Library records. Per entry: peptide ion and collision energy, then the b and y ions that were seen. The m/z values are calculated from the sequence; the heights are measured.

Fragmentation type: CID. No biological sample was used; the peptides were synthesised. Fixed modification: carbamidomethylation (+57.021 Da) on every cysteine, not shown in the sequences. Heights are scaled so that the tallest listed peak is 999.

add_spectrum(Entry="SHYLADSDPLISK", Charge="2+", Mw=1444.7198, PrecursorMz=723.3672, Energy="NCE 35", x=[1358.695, 1299.622, 1221.636, 1212.589, 1099.505, 1058.573, 986.421, 945.489, 889.369, 874.452, 774.342, 759.425, 687.310, 679.851, 672.393, 650.314, 611.322, 606.798, 572.283, 557.366, 550.256, 529.790, 501.246, 493.714, 473.248, 460.313, 445.188, 437.729, 388.162, 387.674, 380.216, 347.229, 344.158, 234.145, 225.098], int=[1, 27, 781, 237, 84, 586, 9, 698, 695, 439, 62, 250, 235, 88, 77, 12, 7, 23, 276, 999, 8, 4, 254, 17, 46, 13, 3, 2, 590, 5, 1, 58, 1, 83, 286], ion=["y12", "b12", "y11", "b11", "b10", "y10", "b9", "y9", "b8", "y8", "b7", "y7", "b6", "y12^2+", "y6", "b12^2+", "y11^2+", "b11^2+", "b5", "y5", "b10^2+", "y10^2+", "b4", "b9^2+", "y9^2+", "y4", "b8^2+", "y8^2+", "b3", "b7^2+", "y7^2+", "y3", "b6^2+", "y2", "b2"])

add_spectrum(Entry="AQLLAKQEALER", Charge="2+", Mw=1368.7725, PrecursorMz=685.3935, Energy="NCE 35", x=[1195.668, 1170.684, 1066.625, 1057.600, 953.541, 944.516, 882.504, 873.479, 753.462, 745.384, 649.875, 625.403, 617.325, 598.338, 585.846, 533.816, 529.304, 497.308, 488.283, 477.274, 472.762, 437.243, 426.271, 417.246, 377.235, 373.196, 313.205, 313.187, 304.162, 200.103], int=[129, 209, 50, 402, 31, 999, 92, 636, 78, 777, 60, 39, 252, 17, 443, 14, 185, 134, 290, 18, 43, 30, 164, 75, 6, 26, 335, 335, 44, 125], ion=["b11", "y10", "b10", "y9", "b9", "y8", "b8", "y7", "b7", "y6", "y11^2+", "b6", "y5", "b11^2+", "y10^2+", "b10^2+", "y9^2+", "b5", "y4", "b9^2+", "y8^2+", "y7^2+", "b4", "y3", "b7^2+", "y6^2+", "b6^2+", "b3", "y2", "b2"])

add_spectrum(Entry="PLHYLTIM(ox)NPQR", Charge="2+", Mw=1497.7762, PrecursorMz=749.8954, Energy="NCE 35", x=[1324.672, 1288.647, 1196.613, 1151.588, 1099.560, 988.524, 985.518, 875.440, 838.482, 774.393, 725.398, 701.369, 662.840, 661.309, 644.827, 624.350, 598.810, 576.298, 550.284, 514.273, 511.266, 493.262, 438.224, 400.230, 363.203, 348.203, 303.178], int=[65, 119, 32, 716, 144, 649, 213, 659, 108, 279, 243, 151, 50, 364, 999, 420, 15, 92, 27, 261, 196, 130, 45, 163, 17, 177, 10], ion=["b11", "y10", "b10", "y9", "b9", "y8", "b8", "y7", "b7", "y6", "b6", "y11^2+", "b11^2+", "y5", "y10^2+", "b5", "b10^2+", "y9^2+", "b9^2+", "y4", "b4", "b8^2+", "y7^2+", "y3", "b6^2+", "b3", "y2"])

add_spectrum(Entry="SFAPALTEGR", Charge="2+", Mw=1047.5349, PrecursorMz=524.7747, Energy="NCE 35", x=[961.510, 874.430, 817.409, 814.442, 743.405, 688.366, 646.352, 587.319, 575.315, 474.235, 462.231, 407.725, 403.198, 372.206, 361.183, 323.680, 306.145, 288.161, 235.108, 232.140, 175.119], int=[1, 5, 17, 406, 999, 30, 26, 104, 53, 31, 147, 579, 12, 690, 49, 1, 438, 9, 397, 21, 2], ion=["y9", "b9", "b8", "y8", "y7", "b7", "y6", "b6", "y5", "b5", "y4", "y8^2+", "b4", "y7^2+", "y3", "y6^2+", "b3", "y5^2+", "b2", "y2", "y1"])

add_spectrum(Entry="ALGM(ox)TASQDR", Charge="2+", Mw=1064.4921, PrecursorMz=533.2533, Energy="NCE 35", x=[994.462, 891.388, 881.378, 824.357, 776.361, 677.321, 648.302, 576.274, 561.270, 505.237, 497.735, 490.233, 441.193, 418.204, 412.682, 389.185, 339.164, 290.146, 242.150, 185.128, 175.119], int=[6, 266, 928, 197, 101, 870, 79, 601, 291, 999, 376, 189, 530, 272, 143, 341, 25, 191, 135, 152, 202], ion=["y9", "b9", "y8", "y7", "b8", "y6", "b7", "y5", "b6", "y4", "y9^2+", "b5", "y8^2+", "y3", "y7^2+", "b4", "y6^2+", "y2", "b3", "b2", "y1"])

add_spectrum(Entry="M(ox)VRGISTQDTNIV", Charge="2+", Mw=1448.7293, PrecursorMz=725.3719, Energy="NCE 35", x=[1332.658, 1219.574, 1203.633, 1105.531, 1047.532, 1004.483, 990.510, 889.456, 877.426, 790.394, 761.397, 689.346, 666.832, 660.350, 651.854, 610.290, 602.320, 573.318, 561.288, 553.269, 502.745, 460.234, 446.261, 445.232, 403.212, 381.202, 345.213, 330.679, 247.111, 231.170], int=[1, 45, 12, 38, 8, 37, 3, 62, 38, 19, 33, 21, 999, 37, 3, 195, 15, 80, 11, 21, 7, 4, 8, 5, 14, 1, 5, 1, 5, 8], ion=["b12", "b11", "y11", "b10", "y10", "b9", "y9", "b8", "y8", "y7", "b7", "y6", "b12^2+", "b6", "y12^2+", "b11^2+", "y11^2+", "b5", "y5", "b10^2+", "b9^2+", "b4", "y4", "b8^2+", "b3", "b7^2+", "y3", "b6^2+", "b2", "y2"])

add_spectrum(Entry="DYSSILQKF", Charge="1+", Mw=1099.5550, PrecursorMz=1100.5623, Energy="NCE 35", x=[985.535, 935.483, 822.472, 807.388, 735.440, 679.330, 648.408, 566.246, 535.324, 453.162, 422.240, 366.130], int=[999, 317, 396, 506, 248, 697, 212, 453, 561, 39, 187, 46], ion=["y8", "b8", "y7", "b7", "y6", "b6", "y5", "b5", "y4", "b4", "y3", "b3"])

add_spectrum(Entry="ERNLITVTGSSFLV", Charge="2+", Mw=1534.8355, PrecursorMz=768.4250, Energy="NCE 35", x=[1418.764, 1406.800, 1305.680, 1250.699, 1158.611, 1136.656, 1071.579, 1023.572, 984.547, 927.526, 910.488, 826.478, 809.440, 727.410, 710.372, 709.886, 703.904, 653.344, 626.362, 609.324, 552.303, 536.293, 513.278, 492.777, 465.271, 464.267, 400.194, 378.239, 286.151, 231.170], int=[7, 3, 267, 13, 142, 18, 141, 61, 89, 380, 564, 762, 232, 251, 999, 434, 95, 618, 780, 261, 42, 28, 76, 34, 36, 28, 22, 34, 16, 45], ion=["b13", "y13", "b12", "y12", "b11", "y11", "b10", "y10", "b9", "b8", "y9", "b7", "y8", "b6", "y7", "b13^2+", "y13^2+", "b12^2+", "b5", "y6", "y5", "b10^2+", "b4", "b9^2+", "y4", "b8^2+", "b3", "y3", "b2", "y2"])

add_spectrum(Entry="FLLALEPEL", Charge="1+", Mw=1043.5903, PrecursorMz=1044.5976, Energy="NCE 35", x=[913.503, 897.529, 784.460, 784.445, 687.408, 671.361, 600.324, 558.365, 487.240, 445.281, 374.244, 358.197], int=[167, 7, 76, 76, 999, 26, 26, 70, 64, 56, 21, 56], ion=["b8", "y8", "b7", "y7", "b6", "y6", "y5", "b5", "y4", "b4", "b3", "y3"])

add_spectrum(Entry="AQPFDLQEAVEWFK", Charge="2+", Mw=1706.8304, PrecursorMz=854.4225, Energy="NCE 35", x=[1561.732, 1508.742, 1414.664, 1411.689, 1264.621, 1228.584, 1149.594, 1099.542, 1036.510, 1000.473, 929.436, 908.451, 818.904, 800.394, 779.409, 754.875, 708.372, 706.348, 672.335, 632.814, 609.303, 575.301, 559.251, 518.759, 480.261, 444.224, 297.156, 294.181], int=[12, 141, 12, 6, 24, 19, 18, 32, 29, 11, 9, 22, 3, 11, 19, 999, 16, 1, 14, 1, 43, 1, 3, 1, 20, 2, 1, 7], ion=["b13", "y12", "b12", "y11", "y10", "b11", "y9", "b10", "y8", "b9", "b8", "y7", "y13^2+", "b7", "y6", "y12^2+", "y5", "y11^2+", "b6", "y10^2+", "y4", "y9^2+", "b5", "y8^2+", "y3", "b4", "b3", "y2"])

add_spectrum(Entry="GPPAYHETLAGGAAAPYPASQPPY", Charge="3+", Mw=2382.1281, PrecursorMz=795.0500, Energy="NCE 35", x=[1879.897, 1624.775, 1461.712, 1417.675, 1364.659, 1346.638, 1293.622, 1289.616, 1232.595, 1222.585, 1163.561, 1161.557, 1151.548, 1101.534, 1094.526, 1090.520, 1066.508, 1053.008, 1037.505, 1019.483, 1004.482, 966.468, 949.458, 940.452, 922.430, 896.936, 861.418, 853.384, 812.891, 759.367, 752.336, 731.360, 682.833, 662.314, 647.315, 623.294, 611.796, 591.277, 576.278, 547.767, 519.256, 504.245, 486.235, 427.196, 376.187, 323.171, 312.150, 279.134, 252.134], int=[1, 1, 1, 1, 8, 4, 6, 2, 5, 4, 9, 11, 3, 12, 4, 41, 3, 29, 14, 146, 999, 12, 10, 37, 13, 18, 5, 6, 63, 66, 11, 11, 341, 10, 128, 6, 33, 9, 13, 5, 6, 6, 5, 6, 223, 2, 1, 45, 1], ion=["b20", "b17", "b16", "y15", "b15", "y14", "b14", "y13", "y12", "b13", "y23^2+", "y11", "b12", "b23^2+", "b11", "y10", "y21^2+", "b22^2+", "b10", "y9", "b21^2+", "b9", "y19^2+", "b20^2+", "y8", "b19^2+", "b18^2+", "b8", "b17^2+", "y7", "b7", "b16^2+", "b15^2+", "y6", "b14^2+", "b6", "b13^2+", "y5", "b12^2+", "b11^2+", "b10^2+", "y4", "b5", "b8^2+", "y3", "b4", "b6^2+", "y2", "b3"])